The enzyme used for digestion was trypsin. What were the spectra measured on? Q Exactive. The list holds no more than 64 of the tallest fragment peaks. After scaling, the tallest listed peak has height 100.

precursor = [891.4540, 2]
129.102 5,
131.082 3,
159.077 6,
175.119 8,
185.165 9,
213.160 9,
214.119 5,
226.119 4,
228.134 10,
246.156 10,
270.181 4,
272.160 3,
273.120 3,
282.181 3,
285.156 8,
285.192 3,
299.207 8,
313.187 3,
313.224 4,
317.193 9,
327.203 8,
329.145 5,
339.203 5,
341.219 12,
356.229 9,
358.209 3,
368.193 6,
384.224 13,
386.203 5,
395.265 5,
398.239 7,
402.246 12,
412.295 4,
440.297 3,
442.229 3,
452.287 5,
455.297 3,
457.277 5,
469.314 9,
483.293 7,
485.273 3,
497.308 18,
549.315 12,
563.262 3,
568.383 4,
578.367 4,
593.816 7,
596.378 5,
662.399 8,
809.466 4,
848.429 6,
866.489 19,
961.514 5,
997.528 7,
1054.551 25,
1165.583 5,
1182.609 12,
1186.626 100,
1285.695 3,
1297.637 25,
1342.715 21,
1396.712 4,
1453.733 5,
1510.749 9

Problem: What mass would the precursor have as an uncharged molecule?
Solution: First m/z − 1.00728, then × 2: 1780.893 Da.

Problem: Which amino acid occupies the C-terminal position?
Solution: It is arginine (R).

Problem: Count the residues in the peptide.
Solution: Residues: 18.

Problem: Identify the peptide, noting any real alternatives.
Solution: SALGGVDQGMGFLFGVAR [high]

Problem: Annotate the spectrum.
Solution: 131.082 = a2, 159.077 = b2, 175.119 = y1, 214.119 = int. GGV, 228.134 = int. LGG, 246.156 = y2, 272.160 = b3, 327.203 = int. LGGV, 329.145 = int. GGVD, 358.209 = a5, 368.193 = b5-H2O, 386.203 = b5, 402.246 = y4, 457.277 = a6, 485.273 = b6, 549.315 = y5, 662.399 = y6, 809.466 = y7, 866.489 = y8, 997.528 = y9, 1054.551 = y10, 1165.583 = y11-NH3, 1182.609 = y11, 1297.637 = y12, 1396.712 = y13, 1453.733 = y14, 1510.749 = y15
Likely also present: IVAGVGVPQLTAIMDAAR (2+, m/z 891.50): 213.160 = b2, 317.193 = y3, 341.219 = b4, 497.308 = b6, 563.262 = y5, 596.378 = b7, 848.429 = y8, 961.514 = y9, 1186.626 = y11, 1285.695 = y12, 1342.715 = y13